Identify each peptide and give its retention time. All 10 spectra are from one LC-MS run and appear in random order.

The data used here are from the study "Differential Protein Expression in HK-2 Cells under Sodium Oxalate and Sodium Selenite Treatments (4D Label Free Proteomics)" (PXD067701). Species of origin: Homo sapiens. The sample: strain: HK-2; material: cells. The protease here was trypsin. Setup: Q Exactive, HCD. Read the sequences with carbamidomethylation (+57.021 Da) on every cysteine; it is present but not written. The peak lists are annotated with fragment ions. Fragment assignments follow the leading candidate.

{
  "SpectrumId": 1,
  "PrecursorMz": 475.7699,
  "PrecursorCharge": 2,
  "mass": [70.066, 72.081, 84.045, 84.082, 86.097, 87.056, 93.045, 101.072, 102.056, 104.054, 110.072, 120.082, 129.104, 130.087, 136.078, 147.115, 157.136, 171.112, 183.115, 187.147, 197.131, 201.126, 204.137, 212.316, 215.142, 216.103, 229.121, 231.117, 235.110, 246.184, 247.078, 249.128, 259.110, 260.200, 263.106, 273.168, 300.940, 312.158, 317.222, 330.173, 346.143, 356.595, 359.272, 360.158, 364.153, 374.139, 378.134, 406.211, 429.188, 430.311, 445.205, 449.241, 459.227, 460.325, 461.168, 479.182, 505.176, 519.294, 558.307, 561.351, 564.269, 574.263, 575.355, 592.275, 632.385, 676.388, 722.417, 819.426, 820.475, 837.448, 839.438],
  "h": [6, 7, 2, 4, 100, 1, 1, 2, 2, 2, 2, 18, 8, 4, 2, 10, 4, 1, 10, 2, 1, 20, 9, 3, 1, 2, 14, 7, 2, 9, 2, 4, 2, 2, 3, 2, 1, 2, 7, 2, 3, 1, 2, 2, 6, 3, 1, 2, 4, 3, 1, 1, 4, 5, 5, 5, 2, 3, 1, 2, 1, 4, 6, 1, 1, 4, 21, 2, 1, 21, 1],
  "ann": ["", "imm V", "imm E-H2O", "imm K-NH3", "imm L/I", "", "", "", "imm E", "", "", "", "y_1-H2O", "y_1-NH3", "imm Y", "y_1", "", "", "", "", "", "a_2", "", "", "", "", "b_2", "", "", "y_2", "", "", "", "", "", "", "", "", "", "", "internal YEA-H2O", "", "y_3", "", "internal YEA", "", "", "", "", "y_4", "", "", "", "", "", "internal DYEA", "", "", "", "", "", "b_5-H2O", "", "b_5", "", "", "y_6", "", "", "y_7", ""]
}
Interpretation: IDYEAIVK
Probability: 99%
RT (min): 57.1

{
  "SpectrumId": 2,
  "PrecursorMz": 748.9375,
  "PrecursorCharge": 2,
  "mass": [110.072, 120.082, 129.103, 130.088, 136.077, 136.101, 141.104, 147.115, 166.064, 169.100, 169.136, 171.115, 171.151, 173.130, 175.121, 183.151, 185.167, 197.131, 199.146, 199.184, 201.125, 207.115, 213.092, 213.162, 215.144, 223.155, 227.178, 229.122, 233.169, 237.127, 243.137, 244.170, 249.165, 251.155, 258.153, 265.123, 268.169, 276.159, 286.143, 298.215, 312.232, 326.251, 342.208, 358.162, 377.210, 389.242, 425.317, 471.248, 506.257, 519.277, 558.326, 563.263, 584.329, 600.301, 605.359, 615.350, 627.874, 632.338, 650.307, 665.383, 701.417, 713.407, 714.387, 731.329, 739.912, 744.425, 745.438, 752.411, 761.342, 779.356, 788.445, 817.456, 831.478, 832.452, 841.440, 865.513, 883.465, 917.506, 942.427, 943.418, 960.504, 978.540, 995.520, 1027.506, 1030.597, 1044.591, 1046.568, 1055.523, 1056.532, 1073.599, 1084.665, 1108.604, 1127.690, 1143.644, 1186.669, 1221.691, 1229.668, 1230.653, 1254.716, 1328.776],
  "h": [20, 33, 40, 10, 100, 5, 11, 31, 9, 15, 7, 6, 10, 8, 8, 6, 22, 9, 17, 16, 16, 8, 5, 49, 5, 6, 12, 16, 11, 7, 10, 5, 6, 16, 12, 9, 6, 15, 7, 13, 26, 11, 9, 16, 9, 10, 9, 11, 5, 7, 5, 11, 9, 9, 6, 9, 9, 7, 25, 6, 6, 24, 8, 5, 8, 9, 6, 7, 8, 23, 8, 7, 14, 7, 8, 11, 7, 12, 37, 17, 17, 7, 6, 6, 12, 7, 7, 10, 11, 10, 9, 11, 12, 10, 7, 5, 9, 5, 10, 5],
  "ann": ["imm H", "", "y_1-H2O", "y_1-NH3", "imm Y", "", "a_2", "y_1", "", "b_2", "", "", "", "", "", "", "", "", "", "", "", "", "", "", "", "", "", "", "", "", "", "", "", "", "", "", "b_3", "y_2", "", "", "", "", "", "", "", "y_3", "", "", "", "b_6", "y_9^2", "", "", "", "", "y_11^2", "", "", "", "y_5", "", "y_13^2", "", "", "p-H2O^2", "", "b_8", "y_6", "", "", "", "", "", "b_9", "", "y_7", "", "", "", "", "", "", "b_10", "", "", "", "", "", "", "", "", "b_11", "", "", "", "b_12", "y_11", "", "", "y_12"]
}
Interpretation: APVGGHILSYLLEK
Probability: 99%
RT (min): 78.4

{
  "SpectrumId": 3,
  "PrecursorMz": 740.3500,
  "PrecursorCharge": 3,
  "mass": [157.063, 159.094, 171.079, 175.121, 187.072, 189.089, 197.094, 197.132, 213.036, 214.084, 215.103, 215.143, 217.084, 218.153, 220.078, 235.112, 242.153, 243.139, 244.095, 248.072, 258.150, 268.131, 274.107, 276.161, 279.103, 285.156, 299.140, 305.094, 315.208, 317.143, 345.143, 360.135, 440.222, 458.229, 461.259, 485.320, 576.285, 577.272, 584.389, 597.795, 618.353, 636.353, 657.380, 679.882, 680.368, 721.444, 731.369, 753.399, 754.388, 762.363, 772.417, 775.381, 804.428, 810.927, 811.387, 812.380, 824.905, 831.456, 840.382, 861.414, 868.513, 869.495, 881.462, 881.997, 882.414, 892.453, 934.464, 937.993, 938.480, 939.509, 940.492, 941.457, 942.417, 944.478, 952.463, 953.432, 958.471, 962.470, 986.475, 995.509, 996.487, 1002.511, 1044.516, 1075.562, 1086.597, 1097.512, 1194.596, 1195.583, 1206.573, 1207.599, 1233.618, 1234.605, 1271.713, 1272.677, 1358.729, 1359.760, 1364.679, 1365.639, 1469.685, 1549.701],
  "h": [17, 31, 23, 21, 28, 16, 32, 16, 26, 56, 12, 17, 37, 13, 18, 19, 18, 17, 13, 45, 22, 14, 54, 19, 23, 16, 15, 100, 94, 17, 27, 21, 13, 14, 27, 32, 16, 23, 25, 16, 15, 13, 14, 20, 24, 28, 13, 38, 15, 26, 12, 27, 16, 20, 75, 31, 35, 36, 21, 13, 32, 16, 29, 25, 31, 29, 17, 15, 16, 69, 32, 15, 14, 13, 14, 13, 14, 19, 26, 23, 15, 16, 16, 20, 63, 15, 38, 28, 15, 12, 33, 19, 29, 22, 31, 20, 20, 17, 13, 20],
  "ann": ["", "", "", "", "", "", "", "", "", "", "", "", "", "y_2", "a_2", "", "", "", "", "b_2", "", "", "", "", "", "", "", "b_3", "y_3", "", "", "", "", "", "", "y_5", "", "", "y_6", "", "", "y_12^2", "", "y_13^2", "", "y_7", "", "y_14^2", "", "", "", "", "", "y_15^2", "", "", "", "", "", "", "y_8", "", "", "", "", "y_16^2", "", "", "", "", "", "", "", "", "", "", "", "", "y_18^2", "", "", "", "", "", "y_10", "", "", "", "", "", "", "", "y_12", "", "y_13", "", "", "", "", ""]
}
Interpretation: SCGMYDFSGQFAFHVGLPAK
Probability: 99%
RT (min): 101.3

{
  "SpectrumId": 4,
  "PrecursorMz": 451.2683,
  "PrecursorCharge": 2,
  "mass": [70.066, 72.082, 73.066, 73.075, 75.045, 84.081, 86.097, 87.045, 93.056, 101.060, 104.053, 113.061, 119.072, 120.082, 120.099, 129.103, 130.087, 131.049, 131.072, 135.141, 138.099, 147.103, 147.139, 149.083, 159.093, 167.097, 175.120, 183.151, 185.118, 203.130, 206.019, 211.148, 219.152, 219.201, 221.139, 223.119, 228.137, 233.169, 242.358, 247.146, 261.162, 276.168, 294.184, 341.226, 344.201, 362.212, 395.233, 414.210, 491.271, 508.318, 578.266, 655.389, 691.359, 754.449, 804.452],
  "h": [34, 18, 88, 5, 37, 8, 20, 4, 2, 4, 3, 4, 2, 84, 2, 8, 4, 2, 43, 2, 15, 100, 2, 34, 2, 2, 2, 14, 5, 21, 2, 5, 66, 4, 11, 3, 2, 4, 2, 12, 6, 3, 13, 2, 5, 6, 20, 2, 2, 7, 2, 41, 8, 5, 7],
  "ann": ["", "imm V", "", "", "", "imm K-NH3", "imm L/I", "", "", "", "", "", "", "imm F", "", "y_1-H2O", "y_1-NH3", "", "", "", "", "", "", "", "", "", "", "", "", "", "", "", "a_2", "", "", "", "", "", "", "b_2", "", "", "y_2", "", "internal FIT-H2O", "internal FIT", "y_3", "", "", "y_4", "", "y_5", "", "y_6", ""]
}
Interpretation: FVFITFK
Probability: 99%
RT (min): 88.4

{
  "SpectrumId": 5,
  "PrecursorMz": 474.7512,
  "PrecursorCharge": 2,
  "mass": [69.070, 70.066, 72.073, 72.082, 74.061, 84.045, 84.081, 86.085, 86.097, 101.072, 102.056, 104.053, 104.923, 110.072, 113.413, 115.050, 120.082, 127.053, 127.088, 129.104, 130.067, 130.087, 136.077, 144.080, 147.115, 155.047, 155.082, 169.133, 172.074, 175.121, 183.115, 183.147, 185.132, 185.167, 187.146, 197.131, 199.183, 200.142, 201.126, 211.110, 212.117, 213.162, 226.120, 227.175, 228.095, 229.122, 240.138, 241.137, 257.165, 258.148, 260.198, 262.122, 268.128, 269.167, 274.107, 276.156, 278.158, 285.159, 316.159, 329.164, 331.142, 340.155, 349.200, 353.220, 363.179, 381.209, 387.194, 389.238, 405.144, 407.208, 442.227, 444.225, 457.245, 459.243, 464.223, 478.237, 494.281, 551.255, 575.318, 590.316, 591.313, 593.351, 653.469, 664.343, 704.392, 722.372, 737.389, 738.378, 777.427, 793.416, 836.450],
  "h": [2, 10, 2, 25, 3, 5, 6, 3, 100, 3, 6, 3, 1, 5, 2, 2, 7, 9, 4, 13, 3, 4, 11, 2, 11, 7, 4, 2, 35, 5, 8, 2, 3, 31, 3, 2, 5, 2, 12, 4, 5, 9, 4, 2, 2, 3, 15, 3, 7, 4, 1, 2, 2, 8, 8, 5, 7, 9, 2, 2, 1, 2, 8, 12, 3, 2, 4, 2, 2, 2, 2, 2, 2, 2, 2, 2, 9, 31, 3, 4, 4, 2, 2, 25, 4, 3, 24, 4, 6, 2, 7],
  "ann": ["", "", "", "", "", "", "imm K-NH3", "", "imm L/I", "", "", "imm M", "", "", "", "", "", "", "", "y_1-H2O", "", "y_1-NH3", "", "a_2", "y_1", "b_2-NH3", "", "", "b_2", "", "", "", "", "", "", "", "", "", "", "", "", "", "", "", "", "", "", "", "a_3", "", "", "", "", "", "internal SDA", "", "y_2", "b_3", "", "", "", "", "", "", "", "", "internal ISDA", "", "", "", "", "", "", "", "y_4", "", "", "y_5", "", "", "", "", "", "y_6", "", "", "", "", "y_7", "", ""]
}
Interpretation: GNIISDAMK
Probability: 99%
RT (min): 27.4

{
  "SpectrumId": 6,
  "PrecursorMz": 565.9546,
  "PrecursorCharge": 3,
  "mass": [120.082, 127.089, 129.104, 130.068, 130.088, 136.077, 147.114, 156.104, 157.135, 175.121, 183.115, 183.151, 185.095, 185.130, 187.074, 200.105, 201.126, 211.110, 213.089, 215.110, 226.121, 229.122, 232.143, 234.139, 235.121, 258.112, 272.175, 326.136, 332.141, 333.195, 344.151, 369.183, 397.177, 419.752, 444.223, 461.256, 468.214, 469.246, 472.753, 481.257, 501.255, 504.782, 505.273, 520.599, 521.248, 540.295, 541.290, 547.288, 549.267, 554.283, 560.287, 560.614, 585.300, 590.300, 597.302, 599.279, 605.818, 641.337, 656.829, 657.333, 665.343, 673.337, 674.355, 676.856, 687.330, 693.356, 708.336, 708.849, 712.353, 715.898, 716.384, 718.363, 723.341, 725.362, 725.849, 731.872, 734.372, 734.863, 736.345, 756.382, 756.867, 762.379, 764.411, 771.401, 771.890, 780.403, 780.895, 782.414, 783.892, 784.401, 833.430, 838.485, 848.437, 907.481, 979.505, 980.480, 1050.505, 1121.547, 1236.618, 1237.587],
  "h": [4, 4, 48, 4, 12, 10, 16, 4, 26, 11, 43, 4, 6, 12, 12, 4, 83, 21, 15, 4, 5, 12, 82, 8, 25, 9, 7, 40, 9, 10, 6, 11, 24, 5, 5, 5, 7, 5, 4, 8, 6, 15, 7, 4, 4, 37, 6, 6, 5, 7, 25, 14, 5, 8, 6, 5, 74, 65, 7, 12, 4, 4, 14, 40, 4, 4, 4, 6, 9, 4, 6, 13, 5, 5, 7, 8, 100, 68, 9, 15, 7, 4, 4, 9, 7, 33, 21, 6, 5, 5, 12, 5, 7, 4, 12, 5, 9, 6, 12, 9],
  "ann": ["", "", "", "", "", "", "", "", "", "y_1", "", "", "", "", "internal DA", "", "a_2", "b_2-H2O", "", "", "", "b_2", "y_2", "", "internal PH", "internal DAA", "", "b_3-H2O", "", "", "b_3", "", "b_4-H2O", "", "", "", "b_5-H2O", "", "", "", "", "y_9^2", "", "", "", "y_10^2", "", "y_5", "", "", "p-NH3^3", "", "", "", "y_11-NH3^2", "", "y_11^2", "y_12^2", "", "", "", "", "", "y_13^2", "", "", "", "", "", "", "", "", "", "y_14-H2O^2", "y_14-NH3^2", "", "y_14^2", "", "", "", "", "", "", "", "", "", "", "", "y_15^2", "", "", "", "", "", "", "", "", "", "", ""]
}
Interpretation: EVDAAMAARPHSIDGR
Probability: 99%
RT (min): 18.3

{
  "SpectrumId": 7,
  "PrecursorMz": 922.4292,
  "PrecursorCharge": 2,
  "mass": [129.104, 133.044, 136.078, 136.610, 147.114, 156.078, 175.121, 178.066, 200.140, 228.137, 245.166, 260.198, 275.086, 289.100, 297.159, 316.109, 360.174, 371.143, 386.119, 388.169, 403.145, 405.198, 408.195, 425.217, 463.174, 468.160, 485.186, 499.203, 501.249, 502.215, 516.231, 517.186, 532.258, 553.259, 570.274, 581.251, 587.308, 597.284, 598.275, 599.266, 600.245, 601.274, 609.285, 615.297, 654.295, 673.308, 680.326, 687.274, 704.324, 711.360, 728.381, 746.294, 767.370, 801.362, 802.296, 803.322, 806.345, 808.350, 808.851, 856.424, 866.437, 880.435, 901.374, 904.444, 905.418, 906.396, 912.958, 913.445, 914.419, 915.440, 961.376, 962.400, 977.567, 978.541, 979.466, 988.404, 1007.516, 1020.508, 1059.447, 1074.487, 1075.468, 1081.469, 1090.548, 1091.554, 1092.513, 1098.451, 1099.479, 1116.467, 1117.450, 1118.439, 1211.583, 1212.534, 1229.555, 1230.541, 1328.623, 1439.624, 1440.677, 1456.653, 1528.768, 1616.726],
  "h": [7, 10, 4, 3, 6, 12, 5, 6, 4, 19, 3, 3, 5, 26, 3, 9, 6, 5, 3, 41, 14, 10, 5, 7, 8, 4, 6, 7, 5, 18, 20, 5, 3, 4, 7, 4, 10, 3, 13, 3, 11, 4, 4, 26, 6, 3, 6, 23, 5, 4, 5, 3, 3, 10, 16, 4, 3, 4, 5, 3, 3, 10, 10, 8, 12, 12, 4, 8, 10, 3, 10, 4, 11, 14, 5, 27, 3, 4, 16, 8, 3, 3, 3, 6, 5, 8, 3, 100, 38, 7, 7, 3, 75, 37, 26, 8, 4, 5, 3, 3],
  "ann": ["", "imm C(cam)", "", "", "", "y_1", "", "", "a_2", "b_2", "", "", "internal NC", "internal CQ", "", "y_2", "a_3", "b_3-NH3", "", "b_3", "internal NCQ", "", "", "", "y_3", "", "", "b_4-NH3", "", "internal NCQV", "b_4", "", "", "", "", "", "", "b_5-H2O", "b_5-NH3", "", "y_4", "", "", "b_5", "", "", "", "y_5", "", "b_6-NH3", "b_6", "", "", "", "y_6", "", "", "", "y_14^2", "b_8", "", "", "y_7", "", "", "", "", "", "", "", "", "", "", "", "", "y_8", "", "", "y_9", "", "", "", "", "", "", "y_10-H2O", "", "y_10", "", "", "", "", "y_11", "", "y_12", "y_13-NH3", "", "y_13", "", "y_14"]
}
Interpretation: LNCQVIGASVDSHFCH
Probability: 99%
RT (min): 33.3

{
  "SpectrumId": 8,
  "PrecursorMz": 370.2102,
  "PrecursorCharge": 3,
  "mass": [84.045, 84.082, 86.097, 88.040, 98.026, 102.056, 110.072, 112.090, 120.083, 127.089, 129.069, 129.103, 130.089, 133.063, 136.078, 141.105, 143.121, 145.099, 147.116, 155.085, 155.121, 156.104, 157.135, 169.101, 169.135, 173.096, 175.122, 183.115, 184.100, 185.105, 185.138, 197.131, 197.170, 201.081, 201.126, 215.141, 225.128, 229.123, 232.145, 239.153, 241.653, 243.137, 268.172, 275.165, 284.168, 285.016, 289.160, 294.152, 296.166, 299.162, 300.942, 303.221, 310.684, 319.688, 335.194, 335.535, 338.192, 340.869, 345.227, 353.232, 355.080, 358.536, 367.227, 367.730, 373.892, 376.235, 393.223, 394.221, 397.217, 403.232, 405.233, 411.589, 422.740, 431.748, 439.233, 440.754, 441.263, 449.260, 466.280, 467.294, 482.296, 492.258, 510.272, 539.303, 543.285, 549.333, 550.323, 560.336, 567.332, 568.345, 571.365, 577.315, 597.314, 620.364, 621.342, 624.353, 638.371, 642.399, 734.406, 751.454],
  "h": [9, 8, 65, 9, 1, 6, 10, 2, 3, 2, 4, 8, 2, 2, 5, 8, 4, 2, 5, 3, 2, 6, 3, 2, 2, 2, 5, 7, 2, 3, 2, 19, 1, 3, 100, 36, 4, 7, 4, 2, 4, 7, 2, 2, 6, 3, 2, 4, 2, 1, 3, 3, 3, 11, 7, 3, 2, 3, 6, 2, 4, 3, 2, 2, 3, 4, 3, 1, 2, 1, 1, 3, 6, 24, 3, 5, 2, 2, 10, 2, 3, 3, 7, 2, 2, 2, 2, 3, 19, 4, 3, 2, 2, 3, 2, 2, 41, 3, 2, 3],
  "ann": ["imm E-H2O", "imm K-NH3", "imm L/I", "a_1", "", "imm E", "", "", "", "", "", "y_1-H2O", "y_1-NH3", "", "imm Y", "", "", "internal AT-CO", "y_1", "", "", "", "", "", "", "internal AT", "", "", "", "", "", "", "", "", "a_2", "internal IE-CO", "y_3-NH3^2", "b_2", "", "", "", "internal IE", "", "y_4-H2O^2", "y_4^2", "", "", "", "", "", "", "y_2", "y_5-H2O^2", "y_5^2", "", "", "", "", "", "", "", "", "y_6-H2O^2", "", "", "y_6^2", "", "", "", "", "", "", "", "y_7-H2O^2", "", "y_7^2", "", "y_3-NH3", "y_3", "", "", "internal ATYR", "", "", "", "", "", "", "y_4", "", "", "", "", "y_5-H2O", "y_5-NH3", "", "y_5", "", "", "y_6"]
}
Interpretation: DIEIATYRK
Probability: 99%
RT (min): 20.8

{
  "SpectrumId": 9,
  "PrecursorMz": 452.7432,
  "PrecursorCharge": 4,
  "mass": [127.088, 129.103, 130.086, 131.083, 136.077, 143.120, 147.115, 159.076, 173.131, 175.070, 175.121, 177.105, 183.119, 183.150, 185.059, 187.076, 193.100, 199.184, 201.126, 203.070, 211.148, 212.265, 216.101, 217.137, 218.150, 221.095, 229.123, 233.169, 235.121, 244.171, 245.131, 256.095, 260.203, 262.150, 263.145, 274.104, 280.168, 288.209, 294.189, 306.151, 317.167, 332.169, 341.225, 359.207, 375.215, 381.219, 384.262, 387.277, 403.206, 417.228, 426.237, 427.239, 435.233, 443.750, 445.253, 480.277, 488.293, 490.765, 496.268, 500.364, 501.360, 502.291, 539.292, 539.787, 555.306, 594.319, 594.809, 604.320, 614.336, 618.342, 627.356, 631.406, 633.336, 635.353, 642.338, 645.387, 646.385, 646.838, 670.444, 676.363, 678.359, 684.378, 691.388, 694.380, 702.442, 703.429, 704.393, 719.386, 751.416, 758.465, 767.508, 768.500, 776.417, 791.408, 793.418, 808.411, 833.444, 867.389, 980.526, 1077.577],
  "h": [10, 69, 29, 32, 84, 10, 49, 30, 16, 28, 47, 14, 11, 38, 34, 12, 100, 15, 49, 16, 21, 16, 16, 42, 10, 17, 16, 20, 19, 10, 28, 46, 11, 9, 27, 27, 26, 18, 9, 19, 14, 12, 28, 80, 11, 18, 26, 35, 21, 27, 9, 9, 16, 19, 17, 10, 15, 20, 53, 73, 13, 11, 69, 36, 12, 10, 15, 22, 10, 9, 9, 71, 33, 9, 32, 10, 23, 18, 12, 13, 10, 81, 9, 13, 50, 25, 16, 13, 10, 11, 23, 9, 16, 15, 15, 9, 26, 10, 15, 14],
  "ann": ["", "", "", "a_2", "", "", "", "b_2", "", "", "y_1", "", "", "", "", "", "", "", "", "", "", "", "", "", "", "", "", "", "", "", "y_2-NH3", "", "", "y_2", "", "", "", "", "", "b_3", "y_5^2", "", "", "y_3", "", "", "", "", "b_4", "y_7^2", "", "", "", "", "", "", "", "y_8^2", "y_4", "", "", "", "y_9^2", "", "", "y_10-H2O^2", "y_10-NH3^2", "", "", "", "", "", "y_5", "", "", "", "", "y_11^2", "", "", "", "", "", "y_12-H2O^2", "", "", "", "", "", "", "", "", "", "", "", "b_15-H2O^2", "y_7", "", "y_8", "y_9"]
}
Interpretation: SAFPLSQPFSLHHPSR
Probability: 99%
RT (min): 43.1

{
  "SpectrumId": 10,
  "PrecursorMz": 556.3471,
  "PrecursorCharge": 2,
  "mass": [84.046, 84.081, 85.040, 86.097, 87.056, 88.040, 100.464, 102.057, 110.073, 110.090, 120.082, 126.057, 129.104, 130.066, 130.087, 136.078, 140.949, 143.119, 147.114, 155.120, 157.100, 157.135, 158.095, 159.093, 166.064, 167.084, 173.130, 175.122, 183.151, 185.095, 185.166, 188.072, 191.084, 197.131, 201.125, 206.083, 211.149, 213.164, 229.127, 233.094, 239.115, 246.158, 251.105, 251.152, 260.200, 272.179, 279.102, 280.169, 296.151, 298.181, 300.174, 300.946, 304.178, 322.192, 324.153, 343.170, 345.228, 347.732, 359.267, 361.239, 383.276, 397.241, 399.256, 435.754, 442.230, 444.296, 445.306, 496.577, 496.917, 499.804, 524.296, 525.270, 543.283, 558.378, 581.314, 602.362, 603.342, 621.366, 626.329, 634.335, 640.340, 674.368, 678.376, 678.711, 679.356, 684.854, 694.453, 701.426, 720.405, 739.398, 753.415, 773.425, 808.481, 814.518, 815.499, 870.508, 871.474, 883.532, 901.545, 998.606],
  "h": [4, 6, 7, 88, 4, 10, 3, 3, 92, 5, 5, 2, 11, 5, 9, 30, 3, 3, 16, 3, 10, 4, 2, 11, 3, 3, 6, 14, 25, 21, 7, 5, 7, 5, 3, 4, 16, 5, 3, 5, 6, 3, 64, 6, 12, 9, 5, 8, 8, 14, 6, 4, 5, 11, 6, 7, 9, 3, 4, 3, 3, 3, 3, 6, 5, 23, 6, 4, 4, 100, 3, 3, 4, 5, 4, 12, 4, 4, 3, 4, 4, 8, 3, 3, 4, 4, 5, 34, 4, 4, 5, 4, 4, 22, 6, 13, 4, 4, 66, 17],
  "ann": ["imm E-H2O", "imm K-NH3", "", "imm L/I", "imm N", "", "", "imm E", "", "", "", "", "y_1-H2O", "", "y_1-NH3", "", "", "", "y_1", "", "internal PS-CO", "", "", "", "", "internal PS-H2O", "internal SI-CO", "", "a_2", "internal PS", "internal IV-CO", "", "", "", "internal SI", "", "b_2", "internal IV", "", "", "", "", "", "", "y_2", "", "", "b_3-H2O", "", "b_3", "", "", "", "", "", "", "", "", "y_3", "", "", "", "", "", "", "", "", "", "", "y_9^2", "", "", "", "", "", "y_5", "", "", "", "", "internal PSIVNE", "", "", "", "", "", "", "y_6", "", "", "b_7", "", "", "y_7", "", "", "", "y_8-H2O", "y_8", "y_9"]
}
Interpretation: LPSIVNEVLK
Probability: 99%
RT (min): 82.8